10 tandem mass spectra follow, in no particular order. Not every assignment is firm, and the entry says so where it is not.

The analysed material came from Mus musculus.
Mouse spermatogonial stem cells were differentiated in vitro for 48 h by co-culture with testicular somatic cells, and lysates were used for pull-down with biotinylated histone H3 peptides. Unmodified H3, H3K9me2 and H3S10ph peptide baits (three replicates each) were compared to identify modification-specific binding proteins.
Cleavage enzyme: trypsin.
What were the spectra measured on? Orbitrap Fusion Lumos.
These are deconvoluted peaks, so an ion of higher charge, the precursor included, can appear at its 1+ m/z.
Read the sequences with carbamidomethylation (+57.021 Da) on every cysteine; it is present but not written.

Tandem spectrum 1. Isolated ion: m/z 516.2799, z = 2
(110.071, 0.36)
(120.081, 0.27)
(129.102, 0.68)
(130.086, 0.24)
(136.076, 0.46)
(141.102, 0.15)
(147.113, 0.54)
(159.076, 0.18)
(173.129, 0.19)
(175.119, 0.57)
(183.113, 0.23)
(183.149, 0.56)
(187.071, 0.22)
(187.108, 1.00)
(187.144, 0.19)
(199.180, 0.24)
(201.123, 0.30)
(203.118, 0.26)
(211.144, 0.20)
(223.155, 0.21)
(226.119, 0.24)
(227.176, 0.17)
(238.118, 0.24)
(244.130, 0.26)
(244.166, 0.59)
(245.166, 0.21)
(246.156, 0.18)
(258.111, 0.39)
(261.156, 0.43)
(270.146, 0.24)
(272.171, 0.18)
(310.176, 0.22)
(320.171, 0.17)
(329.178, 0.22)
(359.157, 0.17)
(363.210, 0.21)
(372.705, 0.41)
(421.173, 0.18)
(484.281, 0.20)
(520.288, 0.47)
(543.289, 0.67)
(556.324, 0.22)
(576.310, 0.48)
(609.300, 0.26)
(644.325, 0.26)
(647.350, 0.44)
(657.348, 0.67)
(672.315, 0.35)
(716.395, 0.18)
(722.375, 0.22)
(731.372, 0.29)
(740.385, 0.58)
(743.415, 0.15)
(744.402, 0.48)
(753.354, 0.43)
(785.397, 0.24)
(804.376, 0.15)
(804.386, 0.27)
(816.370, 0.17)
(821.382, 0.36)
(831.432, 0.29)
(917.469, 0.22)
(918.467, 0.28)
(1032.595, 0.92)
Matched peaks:
- 110.071: Imm-H
- 120.081: Imm-F
- 175.119: y1
- 199.180: a2
- 227.176: b2
- 272.171: y2
- 320.171: y5-18^2
- 329.178: y5^2
- 520.288: y4
- 657.348: y5
- 740.385: y6-64
- 804.386: y6
- 917.469: y7
- 918.467: y7 M+1
Best match: ILM[Oxidation]HTFPR via the M+1 peak
Confidence in the match: 99%
Bonds covered: 6 of 7 | Species: Mus musculus | Order not shown by the fragments: T5-F6

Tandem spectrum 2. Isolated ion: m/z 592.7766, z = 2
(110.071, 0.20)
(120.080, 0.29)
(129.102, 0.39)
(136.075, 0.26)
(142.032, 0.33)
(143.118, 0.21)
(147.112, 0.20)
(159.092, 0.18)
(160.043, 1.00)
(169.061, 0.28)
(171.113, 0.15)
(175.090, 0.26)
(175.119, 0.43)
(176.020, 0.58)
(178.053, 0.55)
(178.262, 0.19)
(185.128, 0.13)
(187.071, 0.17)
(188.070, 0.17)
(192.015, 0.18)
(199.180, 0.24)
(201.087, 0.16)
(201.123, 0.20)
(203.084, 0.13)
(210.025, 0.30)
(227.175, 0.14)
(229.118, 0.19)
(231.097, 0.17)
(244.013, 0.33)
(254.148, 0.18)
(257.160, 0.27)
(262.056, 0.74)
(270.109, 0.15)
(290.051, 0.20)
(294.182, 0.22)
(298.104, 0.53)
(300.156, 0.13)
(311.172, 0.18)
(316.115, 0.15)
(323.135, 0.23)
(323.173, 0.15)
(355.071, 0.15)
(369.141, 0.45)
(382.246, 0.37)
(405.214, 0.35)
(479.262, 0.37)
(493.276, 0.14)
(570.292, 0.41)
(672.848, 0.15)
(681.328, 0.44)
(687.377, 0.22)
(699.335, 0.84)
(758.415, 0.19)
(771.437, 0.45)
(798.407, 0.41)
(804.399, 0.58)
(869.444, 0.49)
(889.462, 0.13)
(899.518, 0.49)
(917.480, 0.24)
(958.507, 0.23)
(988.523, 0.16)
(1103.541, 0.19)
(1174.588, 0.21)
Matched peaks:
- 120.080: Imm-F
- 129.102: y1-18
- 147.112: y1
- 169.061: b2-18
- 187.071: b2
- 294.182: y2
- 298.104: b3-18
- 300.156: EAV internal
- 316.115: b3
- 369.141: b4-18
- 405.214: y3-18
- 570.292: y4
- 681.328: y5-18
- 699.335: y5
- 798.407: y6
- 869.444: y7
Best match: EGEAVEFT[Formyl]FK
Confidence in the match: 90%
Bonds covered: 7 of 9 | Species: Mus musculus | Order not shown by the fragments: E1-G2, F7-T8

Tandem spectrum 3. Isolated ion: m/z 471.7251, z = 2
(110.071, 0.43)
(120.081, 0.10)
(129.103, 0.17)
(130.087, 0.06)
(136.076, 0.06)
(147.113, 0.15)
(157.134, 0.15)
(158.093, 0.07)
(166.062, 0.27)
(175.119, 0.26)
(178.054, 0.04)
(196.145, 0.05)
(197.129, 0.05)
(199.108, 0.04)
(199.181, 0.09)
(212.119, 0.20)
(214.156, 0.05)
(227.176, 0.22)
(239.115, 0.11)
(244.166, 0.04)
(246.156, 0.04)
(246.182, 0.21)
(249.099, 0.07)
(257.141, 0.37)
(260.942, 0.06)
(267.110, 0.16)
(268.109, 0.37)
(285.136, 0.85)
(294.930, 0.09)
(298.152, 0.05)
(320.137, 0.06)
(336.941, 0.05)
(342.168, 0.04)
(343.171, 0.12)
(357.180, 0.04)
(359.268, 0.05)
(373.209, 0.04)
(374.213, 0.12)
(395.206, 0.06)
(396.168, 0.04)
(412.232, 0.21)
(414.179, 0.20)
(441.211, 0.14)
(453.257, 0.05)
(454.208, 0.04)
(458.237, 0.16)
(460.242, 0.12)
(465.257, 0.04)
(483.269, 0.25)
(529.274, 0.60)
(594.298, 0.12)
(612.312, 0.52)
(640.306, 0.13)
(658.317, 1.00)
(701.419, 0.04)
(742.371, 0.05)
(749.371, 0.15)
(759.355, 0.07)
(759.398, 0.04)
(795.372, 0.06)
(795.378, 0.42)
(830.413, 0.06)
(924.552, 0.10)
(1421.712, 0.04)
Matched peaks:
- 110.071: Imm-H
- 120.081: Imm-F
- 158.093: y1-17
- 175.119: y1
- 239.115: HE-28 internal
- 246.156: y2
- 249.099: HE-18 internal
- 257.141: a2
- 267.110: HE internal
- 285.136: b2
- 343.171: y3-18
- 396.168: b3-18
- 414.179: b3
- 441.211: y4-17
- 458.237: y4
- 529.274: y5
- 640.306: y6-18
- 658.317: y6
- 795.372: y7
Best match: FHEAPS[Formyl]AR
Confidence in the match: 90%
Bonds covered: 6 of 7 | Order not shown by the fragments: P5-S6

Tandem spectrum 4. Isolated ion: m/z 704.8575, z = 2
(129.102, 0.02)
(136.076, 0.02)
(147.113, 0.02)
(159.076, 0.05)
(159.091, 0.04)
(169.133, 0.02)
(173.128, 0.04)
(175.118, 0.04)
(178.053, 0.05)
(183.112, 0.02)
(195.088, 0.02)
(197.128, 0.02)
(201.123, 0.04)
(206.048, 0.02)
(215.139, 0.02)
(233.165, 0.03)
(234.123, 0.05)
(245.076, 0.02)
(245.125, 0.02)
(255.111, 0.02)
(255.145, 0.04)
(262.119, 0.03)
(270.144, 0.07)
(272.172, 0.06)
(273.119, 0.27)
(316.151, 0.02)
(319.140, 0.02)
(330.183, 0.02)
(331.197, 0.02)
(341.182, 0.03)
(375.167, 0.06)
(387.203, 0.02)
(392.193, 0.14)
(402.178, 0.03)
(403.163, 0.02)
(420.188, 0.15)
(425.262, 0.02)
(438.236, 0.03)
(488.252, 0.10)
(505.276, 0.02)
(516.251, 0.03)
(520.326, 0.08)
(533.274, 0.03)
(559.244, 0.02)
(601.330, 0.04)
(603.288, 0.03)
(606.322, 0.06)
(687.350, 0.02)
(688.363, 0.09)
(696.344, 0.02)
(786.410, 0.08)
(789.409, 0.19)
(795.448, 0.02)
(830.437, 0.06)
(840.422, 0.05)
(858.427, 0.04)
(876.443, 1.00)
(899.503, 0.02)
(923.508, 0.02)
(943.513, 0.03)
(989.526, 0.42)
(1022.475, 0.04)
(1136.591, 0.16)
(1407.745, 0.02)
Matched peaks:
- 159.076: b2
- 173.128: IS-28 internal
- 175.118: y1
- 183.112: IS-18 internal
- 201.123: IS internal
- 234.123: NF-28 internal
- 245.125: a3
- 255.111: b3-18
- 255.145: y2-17
- 262.119: NF internal
- 272.172: y2
- 273.119: b3
- 319.140: GNF internal
- 392.193: a4
- 402.178: b4-18
- 403.163: b4-17
- 420.188: b4
- 505.276: a5
- 533.274: b5
- 601.330: y5
- 688.363: y6
- 696.344: p-17^2
- 789.409: y7
- 858.427: y8-18
- 876.443: y8
- 989.526: y9
- 1136.591: y10
Best match: TGNFISTSTS[Formyl]LPR
Confidence in the match: 50%
Other possibilities: TGNFISTST[Formyl]SLPR (prob. 40%)
Species: Mus musculus

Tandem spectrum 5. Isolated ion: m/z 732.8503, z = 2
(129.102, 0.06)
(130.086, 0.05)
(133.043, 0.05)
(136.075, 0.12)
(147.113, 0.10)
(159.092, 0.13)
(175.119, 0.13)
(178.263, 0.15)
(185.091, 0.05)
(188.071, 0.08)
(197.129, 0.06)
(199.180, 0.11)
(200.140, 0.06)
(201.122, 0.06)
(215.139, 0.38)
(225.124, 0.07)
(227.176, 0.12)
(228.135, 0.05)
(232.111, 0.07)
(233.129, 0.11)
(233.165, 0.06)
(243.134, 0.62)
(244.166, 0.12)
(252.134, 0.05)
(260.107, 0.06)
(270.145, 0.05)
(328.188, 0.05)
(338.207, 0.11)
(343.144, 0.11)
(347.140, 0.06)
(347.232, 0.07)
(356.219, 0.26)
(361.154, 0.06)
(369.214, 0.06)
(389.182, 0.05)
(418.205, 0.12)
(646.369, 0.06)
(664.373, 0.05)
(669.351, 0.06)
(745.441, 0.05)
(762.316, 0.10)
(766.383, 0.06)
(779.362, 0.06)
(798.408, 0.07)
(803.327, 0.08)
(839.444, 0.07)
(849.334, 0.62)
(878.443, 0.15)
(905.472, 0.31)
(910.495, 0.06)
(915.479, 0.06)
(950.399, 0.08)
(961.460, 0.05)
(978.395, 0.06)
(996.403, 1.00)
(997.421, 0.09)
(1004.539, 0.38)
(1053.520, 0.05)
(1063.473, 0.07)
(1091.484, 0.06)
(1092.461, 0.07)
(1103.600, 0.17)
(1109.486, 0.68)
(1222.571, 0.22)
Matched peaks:
- 175.119: y1
- 199.180: LI-28 internal
- 215.139: a2
- 225.124: b2-18
- 227.176: LI internal
- 243.134: b2
- 338.207: b3-18
- 356.219: b3
- 418.205: y3
- 849.334: y7
- 978.395: y8-18
- 996.403: y8
- 1091.484: y9-18
- 1092.461: y9-17
- 1109.486: y9
- 1222.571: y10
Best match: ELILFSNS[Formyl]DNER
Confidence in the match: 70%
Other possibilities: ELILFS[Formyl]NSDNER (prob. 15%)

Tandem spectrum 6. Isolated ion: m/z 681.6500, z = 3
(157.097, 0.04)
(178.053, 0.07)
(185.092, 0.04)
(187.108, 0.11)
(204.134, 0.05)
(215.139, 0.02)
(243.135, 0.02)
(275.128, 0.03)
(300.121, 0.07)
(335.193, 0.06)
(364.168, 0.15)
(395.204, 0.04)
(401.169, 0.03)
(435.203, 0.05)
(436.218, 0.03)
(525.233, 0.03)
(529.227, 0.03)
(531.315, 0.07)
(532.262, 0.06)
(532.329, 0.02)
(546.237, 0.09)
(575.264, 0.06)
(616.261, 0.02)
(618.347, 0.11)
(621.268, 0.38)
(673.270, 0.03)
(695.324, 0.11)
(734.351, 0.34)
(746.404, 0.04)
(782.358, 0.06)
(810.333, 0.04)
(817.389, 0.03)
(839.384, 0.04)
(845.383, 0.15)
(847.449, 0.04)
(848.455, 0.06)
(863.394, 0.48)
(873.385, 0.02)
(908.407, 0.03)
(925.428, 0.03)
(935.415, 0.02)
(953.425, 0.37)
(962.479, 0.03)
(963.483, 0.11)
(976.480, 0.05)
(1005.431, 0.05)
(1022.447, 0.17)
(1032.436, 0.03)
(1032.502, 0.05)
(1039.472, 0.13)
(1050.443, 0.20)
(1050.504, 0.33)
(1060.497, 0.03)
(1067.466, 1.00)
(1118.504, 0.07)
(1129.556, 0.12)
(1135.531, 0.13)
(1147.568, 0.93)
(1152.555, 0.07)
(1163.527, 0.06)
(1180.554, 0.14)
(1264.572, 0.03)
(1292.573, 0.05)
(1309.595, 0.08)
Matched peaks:
- 157.097: GV internal
- 187.108: y2-17
- 204.134: y2
- 215.139: IE-28 internal
- 243.135: IE internal
- 275.128: HH internal
- 364.168: y3
- 395.204: b4
- 435.203: y4
- 525.233: b10-18^2
- 532.262: b5
- 546.237: y5-18
- 621.268: y6
- 695.324: b6
- 734.351: y7
- 782.358: b7
- 839.384: b8
- 845.383: y8-18
- 863.394: y8
- 925.428: a9
- 935.415: b9-18
- 953.425: b9
- 976.480: y9
- 1039.472: a10
- 1050.443: b10-17
- 1067.466: b10
- 1152.555: a11
- 1163.527: b11-17
- 1180.554: b11
- 1292.573: b12-17
- 1309.595: b12
Best match: TGVHHYSGNNIELGT[Formyl]ACGK
Confidence in the match: 90%
Bonds covered: 13 of 18 | Species: Mus musculus | Order not shown by the fragments: T1-H4, G14-T15, G18-K19

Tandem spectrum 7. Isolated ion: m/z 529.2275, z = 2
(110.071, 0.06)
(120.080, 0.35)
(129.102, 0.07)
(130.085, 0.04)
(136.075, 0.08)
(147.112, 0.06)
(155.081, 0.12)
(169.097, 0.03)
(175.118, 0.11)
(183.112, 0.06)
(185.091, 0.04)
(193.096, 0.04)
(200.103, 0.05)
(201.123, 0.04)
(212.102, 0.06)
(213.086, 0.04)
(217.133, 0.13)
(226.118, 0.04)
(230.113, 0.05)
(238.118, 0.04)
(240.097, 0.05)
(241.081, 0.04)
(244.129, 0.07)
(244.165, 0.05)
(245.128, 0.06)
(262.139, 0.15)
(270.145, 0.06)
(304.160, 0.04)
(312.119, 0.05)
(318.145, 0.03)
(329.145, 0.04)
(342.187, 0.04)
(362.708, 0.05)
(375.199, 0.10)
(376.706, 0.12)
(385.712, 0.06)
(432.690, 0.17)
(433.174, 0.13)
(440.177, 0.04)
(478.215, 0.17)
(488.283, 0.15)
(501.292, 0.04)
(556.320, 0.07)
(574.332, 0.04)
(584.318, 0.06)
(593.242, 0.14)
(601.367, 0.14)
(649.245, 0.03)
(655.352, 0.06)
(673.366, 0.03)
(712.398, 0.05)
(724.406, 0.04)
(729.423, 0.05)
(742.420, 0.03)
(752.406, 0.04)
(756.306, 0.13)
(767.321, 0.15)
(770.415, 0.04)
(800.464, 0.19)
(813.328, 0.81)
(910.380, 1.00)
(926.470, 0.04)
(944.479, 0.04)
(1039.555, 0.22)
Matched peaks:
- 120.080: Imm-F
- 129.102: y1-18
- 130.085: y1-17
- 136.075: Imm-Y
- 147.112: y1
- 155.081: PG internal
- 217.133: a2
- 244.129: y2-18
- 245.128: b2
- 262.139: y2
- 318.145: PGY internal
- 433.174: PGYD internal
- 478.215: y4
- 593.242: y5
- 649.245: PGYDSE internal
- 756.306: y6
- 813.328: y7
- 910.380: y8
Best match: FPGYDSES[Formyl]K
Confidence in the match: 90%
Bonds covered: 7 of 8 | Species: Mus musculus | Order not shown by the fragments: S6-E7

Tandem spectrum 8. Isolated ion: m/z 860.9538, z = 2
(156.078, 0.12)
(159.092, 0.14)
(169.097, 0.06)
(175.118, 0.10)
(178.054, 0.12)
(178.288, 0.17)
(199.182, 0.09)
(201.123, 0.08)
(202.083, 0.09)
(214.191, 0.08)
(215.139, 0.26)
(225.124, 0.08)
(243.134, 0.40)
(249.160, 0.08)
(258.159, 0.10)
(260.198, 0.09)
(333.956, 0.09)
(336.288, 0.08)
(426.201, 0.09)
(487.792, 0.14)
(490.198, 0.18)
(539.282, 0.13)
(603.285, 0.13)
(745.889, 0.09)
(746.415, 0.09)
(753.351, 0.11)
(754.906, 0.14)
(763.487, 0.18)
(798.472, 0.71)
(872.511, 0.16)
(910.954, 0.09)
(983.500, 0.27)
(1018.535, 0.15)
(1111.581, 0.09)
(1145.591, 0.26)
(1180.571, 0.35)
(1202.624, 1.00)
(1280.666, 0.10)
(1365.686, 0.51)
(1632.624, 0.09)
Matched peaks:
- 215.139: a2
- 225.124: b2-18
- 243.134: b2
- 260.198: y2
- 872.511: y8
- 1145.591: y11
- 1202.624: y12
- 1365.686: y13
Best match: ELLYGGTS[Formyl]PTAETILK
Confidence in the match: 20%
Other possibilities: ELLYGGT[Formyl]SPTAETILK (prob. 20%)

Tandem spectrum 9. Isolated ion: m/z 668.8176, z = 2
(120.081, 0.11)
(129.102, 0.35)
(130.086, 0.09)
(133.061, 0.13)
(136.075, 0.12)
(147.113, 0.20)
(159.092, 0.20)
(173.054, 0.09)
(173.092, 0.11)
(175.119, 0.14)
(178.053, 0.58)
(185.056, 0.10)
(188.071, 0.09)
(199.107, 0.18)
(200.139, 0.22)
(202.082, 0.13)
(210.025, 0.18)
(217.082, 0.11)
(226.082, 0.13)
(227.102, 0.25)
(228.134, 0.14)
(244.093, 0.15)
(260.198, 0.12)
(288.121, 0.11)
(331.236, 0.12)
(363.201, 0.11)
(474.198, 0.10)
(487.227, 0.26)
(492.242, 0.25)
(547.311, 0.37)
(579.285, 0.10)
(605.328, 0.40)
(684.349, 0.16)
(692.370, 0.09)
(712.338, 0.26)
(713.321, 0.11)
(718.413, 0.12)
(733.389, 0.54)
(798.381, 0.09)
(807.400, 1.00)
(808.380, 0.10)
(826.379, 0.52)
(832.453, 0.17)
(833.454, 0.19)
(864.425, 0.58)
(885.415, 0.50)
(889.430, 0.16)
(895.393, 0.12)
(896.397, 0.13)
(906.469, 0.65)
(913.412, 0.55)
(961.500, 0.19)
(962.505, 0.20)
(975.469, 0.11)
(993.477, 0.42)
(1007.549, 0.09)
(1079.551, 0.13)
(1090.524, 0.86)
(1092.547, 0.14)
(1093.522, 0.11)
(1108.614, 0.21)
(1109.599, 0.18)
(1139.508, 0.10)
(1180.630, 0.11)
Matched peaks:
- 175.119: y1
- 226.082: b2-18
- 244.093: b2
- 363.201: y3
- 492.242: y4
- 605.328: y5
- 718.413: y6
- 826.379: b7-18
- 832.453: y7
- 833.454: y7 M+1
- 961.500: y8
- 962.505: y8 M+1
- 1092.547: y9
Best match: ENMENLLETSR via the M+1 peak
Confidence in the match: 99%
Bonds covered: 8 of 10 | Species: Mus musculus | Order not shown by the fragments: E1-N2, T9-S10

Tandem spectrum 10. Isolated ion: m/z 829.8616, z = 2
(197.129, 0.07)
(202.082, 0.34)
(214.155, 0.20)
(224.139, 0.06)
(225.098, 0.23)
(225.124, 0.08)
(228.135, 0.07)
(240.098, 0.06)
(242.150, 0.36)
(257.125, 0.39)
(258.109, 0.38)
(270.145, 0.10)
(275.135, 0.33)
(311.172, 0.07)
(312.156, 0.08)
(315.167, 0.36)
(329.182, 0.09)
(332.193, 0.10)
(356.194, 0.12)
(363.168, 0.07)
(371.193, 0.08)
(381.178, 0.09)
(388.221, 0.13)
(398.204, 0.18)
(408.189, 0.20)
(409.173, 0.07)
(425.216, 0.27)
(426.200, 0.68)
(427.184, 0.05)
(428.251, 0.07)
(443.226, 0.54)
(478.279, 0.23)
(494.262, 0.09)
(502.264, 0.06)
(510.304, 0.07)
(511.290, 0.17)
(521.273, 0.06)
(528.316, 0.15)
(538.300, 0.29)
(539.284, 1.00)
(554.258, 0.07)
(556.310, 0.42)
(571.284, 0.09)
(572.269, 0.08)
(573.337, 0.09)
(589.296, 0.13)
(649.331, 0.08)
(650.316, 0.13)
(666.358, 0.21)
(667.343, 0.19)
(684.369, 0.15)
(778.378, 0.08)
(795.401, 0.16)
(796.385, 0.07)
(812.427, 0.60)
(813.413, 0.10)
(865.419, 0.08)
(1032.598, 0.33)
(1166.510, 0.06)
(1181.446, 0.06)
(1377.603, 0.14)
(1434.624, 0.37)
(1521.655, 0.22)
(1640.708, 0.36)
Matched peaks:
- 225.098: b2
- 478.279: y4
- 778.378: y7
- 865.419: y8
- 1166.510: y11
- 1181.446: b12
- 1377.603: y13
- 1434.624: y14
- 1521.655: y15
Best match: HSGPNS[Formyl]ADSANDGFVR
Confidence in the match: 35%